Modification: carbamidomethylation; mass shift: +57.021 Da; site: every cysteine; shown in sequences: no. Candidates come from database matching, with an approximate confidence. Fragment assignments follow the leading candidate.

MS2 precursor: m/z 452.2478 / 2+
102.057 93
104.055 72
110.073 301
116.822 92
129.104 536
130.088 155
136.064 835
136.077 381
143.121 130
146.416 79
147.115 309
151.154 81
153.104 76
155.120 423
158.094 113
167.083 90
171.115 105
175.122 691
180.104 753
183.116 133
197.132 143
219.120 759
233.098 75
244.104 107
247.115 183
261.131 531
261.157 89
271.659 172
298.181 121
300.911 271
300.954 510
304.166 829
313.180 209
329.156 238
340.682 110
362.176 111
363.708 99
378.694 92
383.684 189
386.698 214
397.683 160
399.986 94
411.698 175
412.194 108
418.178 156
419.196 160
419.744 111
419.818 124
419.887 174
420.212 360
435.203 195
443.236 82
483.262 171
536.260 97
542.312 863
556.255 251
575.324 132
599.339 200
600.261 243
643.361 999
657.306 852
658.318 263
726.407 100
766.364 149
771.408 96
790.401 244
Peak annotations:
y1: 175.122
y5: 542.312
y5(2+): 271.659
y6: 643.361
y7: 790.401
b2: 261.131
b3: 362.176
y1-17: 158.094
y6-18(2+): 313.180
y7-18(2+): 386.698
b2-64: 197.132
b3-64: 298.181
p-18(2+): 443.236
M immonium: 104.055
Proposed peptide: IM(ox)TPAQAR
Certainty: secure, 99%
Also possible: -
Mods: oxidation on M2
Formula: C37H66N12O12S
Cleavages seen: 4 of 7
Protein: Orotidine 5'-phosphate decarboxylase (pyrF, A0A2X0SGG8)
Order not fixed by the main ion series: P4-A7

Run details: Sample conditions: material: bacterial cells; medium: meat simulation medium; time: exponential growth phase. Protein digestion was performed with trypsin. Instrument = Q Exactive HF-X; fragmentation = HCD.